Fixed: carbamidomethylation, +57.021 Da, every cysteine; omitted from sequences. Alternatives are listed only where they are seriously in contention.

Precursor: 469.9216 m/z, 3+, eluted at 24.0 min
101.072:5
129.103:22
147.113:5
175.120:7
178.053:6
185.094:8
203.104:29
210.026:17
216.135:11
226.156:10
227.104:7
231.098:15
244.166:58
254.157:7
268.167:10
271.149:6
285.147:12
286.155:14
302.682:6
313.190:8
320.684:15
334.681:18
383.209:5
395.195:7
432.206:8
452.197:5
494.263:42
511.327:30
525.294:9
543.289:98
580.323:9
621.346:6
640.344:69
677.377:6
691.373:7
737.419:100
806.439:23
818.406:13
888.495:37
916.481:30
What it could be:
- TEQPSKPEPAVPK	0.99
PTMs: none | Monoisotopic mass: 1406.7405 Da | Mass error: +1.7 ppm | Intensity explained: 46% | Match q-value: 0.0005 | Measured neutral mass: 1406.743 Da | Order taken from the database: T1-E2, Q3-K6, P9-V11
Peak assignments: 101.072 -> imm(Q), 129.103 -> y1-H2O, 147.113 -> y1, 203.104 -> a2, 226.156 -> y2-H2O, 231.098 -> b2, 244.166 -> y2, 268.167 -> internal-PAV, 313.190 -> internal-PSK, 320.684 -> y6 2+, 395.195 -> internal-PEPA, 494.263 -> internal-PEPAV, 511.327 -> y5, 580.323 -> y11-H2O 2+, 737.419 -> y7

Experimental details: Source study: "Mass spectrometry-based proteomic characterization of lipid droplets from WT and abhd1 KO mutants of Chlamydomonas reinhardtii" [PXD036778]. The sample was sourced from Chlamydomonas reinhardtii. Lipid droplets were isolated from nitrogen-starved Chlamydomonas reinhardtii wild type and two abhd1 insertional knockout mutants. Label-free proteomics compares the LD protein composition between the mutants and wild type, with three replicates each. Lipid droplets isolated by sucrose gradient flotation from French-press lysed N-starved cells, detergent and salt washed, trypsin digested, nanoLC-MS/MS on Q Exactive HF, label-free. Conditions of this sample: material: isolated lipid droplets; treatment: nitrogen starvation; genotype: abhd1-1 knockout. Protease: trypsin. Spectra were acquired on Q Exactive HF.